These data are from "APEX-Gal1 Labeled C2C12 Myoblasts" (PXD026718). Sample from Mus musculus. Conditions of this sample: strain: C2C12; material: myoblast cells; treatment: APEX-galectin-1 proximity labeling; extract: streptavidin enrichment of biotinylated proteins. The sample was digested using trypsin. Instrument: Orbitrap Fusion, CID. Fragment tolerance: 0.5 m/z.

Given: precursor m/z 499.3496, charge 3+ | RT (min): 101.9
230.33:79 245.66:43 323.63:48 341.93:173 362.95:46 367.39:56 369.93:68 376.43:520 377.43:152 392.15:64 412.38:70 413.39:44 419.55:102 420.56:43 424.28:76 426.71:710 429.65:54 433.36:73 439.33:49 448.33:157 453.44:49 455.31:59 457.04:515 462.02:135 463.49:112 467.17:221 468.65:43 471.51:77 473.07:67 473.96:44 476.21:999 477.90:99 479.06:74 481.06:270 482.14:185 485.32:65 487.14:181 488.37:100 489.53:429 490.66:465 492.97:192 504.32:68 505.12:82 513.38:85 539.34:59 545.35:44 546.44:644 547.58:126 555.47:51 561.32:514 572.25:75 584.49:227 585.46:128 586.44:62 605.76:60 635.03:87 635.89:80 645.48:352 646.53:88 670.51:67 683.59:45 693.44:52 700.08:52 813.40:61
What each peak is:
376.43 y1+
377.43 y1+ 13C
426.71 b6++
457.04 y7++
462.02 y9+++
476.21 b7++
489.53 y2+
546.44 y3+
547.58 y3+ 13C
561.32 b9++
584.49 b3+
645.48 y4+
646.53 y4+ 13C
Assignment: LLK(+229.16)PAVVGIK(+229.16) (prob. 0.95)
Elemental formula: C66[13C]8H132N14[15N]2O15; Mass error: +0.2 ppm; Explained intensity: 53%; Bond coverage: 6 of 9; Protein match: Voltage-dependent calcium channel subunit alpha-2/delta-1 (Cacna2d1, O08532); Residues: 806-815